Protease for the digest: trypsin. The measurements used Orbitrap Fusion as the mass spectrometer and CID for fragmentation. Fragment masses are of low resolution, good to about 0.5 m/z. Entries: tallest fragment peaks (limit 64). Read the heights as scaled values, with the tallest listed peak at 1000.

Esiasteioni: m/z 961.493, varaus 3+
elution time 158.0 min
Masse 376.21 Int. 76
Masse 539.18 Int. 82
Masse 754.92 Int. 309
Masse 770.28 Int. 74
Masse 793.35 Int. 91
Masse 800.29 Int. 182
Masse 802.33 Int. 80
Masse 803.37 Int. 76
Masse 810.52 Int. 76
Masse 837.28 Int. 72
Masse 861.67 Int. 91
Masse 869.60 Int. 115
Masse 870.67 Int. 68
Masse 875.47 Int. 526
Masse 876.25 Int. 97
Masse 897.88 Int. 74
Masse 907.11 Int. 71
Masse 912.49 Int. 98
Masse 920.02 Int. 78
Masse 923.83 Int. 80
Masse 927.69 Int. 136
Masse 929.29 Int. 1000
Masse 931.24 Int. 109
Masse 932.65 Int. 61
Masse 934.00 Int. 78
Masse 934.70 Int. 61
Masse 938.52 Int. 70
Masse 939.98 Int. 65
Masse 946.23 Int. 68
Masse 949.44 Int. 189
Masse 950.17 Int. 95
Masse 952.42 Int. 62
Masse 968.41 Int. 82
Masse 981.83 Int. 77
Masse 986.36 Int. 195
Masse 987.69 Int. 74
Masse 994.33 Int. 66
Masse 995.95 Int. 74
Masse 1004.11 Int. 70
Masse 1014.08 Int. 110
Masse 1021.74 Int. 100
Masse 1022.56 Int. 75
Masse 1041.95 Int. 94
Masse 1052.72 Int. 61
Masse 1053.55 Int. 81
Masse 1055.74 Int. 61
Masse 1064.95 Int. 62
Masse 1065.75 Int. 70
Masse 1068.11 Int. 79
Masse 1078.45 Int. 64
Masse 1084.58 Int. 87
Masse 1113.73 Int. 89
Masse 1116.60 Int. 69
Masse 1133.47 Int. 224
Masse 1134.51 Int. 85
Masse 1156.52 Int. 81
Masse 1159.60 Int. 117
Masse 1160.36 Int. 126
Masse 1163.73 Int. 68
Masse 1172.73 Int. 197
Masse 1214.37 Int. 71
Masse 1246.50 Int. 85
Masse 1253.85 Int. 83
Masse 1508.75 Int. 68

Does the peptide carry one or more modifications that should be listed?
Yes, specifically a TMT 6/10/11-plex tag on the N-terminus and oxidation on M18.

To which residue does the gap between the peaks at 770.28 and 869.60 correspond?
The separation is 99.32, consistent with valine (V) at residue mass 99.07.

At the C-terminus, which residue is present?
Residue: arginine (R).

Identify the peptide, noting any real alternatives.
(tmt)-QQIGNVVNQANLQLFWNM(ox)YNSR
Posterior probability: 99%

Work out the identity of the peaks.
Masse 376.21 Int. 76 y3
Masse 539.18 Int. 82 y4
Masse 754.92 Int. 309 b12++
Masse 770.28 Int. 74 b5
Masse 793.35 Int. 91 n/a
Masse 800.29 Int. 182 y6
Masse 802.33 Int. 80 n/a
Masse 803.37 Int. 76 n/a
Masse 810.52 Int. 76 n/a
Masse 837.28 Int. 72 n/a
Masse 861.67 Int. 91 n/a
Masse 869.60 Int. 115 b6
Masse 870.67 Int. 68 b6 M+1
Masse 875.47 Int. 526 b14++
Masse 876.25 Int. 97 n/a
Masse 897.88 Int. 74 n/a
Masse 907.11 Int. 71 n/a
Masse 912.49 Int. 98 n/a
Masse 920.02 Int. 78 n/a
Masse 923.83 Int. 80 n/a
Masse 927.69 Int. 136 n/a
Masse 929.29 Int. 1000 n/a
Masse 931.24 Int. 109 n/a
Masse 932.65 Int. 61 n/a
Masse 934.00 Int. 78 n/a
Masse 934.70 Int. 61 n/a
Masse 938.52 Int. 70 n/a
Masse 939.98 Int. 65 b15-H2O++
Masse 946.23 Int. 68 n/a
Masse 949.44 Int. 189 n/a
Masse 950.17 Int. 95 n/a
Masse 952.42 Int. 62 n/a
Masse 968.41 Int. 82 y7-H2O or b7
Masse 981.83 Int. 77 n/a
Masse 986.36 Int. 195 y7
Masse 987.69 Int. 74 n/a
Masse 994.33 Int. 66 n/a
Masse 995.95 Int. 74 n/a
Masse 1004.11 Int. 70 n/a
Masse 1014.08 Int. 110 n/a
Masse 1021.74 Int. 100 n/a
Masse 1022.56 Int. 75 n/a
Masse 1041.95 Int. 94 b16++
Masse 1052.72 Int. 61 n/a
Masse 1053.55 Int. 81 n/a
Masse 1055.74 Int. 61 n/a
Masse 1064.95 Int. 62 n/a
Masse 1065.75 Int. 70 n/a
Masse 1068.11 Int. 79 n/a
Masse 1078.45 Int. 64 n/a
Masse 1084.58 Int. 87 n/a
Masse 1113.73 Int. 89 n/a
Masse 1116.60 Int. 69 n/a
Masse 1133.47 Int. 224 y8
Masse 1134.51 Int. 85 y8 M+1
Masse 1156.52 Int. 81 n/a
Masse 1159.60 Int. 117 n/a
Masse 1160.36 Int. 126 n/a
Masse 1163.73 Int. 68 b18-H2O++
Masse 1172.73 Int. 197 b18++
Masse 1214.37 Int. 71 n/a
Masse 1246.50 Int. 85 y9
Masse 1253.85 Int. 83 n/a
Masse 1508.75 Int. 68 b12

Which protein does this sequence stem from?
Protein NDRG4 (NDRG4, Q9ULP0), residues 187 to 208.